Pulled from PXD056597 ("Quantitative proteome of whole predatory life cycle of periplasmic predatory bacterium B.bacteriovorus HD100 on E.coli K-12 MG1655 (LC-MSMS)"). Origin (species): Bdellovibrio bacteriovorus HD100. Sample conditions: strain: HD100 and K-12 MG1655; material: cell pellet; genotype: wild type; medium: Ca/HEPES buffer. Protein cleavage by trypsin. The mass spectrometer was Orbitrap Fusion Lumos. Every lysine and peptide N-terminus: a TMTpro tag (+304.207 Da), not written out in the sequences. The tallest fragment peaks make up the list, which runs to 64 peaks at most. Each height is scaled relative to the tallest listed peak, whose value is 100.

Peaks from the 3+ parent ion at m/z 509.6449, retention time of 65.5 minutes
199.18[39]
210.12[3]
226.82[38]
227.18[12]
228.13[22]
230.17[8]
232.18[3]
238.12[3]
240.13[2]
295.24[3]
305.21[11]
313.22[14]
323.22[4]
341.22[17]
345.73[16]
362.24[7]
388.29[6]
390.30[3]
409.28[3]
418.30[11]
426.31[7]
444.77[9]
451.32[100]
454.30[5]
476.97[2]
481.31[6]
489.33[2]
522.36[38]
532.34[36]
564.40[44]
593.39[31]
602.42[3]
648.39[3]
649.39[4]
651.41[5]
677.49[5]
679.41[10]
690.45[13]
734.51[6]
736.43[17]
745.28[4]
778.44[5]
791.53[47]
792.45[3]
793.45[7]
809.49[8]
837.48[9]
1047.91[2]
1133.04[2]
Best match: LNFGTPAAK (firm, 99%)
Formula: C58[13C]14H117N13[15N]4O18
Calculated mass: 1525.9114 Da
Backbone bonds with an ion: 8 of 8
Source protein: Cell wall surface anchor family protein (Bd0705, Q6MPY3)
Position in protein: 597-605
Order not shown by the fragments: none
Assigned peaks: 451.32: y1 | 522.36: y2 | 532.34: b2 | 593.39: y3 | 736.43: b4 | 345.73: y4++ | 690.45: y4 | 418.30: b1 | 305.21: cleaved tag | 679.41: b3 | 837.48: b5 | 809.49: a5 | 651.41: a3 | 390.30: a1 | 240.13: int(PAA)